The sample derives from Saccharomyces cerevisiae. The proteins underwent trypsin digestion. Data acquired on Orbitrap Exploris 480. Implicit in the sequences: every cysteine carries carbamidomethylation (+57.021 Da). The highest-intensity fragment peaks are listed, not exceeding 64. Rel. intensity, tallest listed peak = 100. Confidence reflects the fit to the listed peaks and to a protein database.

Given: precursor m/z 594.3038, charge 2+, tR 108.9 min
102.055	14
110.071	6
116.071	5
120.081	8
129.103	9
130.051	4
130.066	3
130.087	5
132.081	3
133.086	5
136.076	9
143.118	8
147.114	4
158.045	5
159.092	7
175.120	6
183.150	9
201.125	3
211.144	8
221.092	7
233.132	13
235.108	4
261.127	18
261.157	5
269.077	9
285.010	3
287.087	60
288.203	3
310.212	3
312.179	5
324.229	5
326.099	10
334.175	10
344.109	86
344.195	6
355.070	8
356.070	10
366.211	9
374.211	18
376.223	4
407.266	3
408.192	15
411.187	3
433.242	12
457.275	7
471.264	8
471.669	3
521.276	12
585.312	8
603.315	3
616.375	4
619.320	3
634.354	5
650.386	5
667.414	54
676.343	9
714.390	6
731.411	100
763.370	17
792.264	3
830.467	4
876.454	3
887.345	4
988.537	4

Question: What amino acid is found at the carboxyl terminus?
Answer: K, lysine.

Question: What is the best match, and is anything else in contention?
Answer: (fo)-EEGIPLLM(ox)NK (confidence 0.90)

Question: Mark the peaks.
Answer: 147.114 y1 +K, 261.157 y2 +N, 408.192 y3 +M(ox), 521.276 y4 +L, 634.354 y5 +L, 731.411 y6 +P, 366.211 y6++, 158.045 b1 +(fo)-E, 287.087 b2 +E, 344.109 b3 +G, 129.103 y1-H2O, 130.087 y1-NH3, 344.195 y3-CH4SO, 457.275 y4-CH4SO, 667.414 y6-CH4SO, 714.390 y6-NH3, 269.077 b2-H2O, 326.099 b3-H2O, 130.051 a1, 183.150 int(IP-CO), 211.144 int(IP), 233.132 int(LM(ox)-CO), 261.127 int(LM(ox)), 324.229 int(IPL), 374.211 int(LLM(ox)), 471.264 int(PLLM(ox)), 102.055 Imm-E

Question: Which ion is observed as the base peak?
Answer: Assignment for m/z 731.411: y6, i.e. the last 6 residues (PLLMNK), charge 1+.

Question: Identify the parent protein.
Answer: Probable 2-methylcitrate dehydratase (PDH1, Q12428), residues 464 to 473.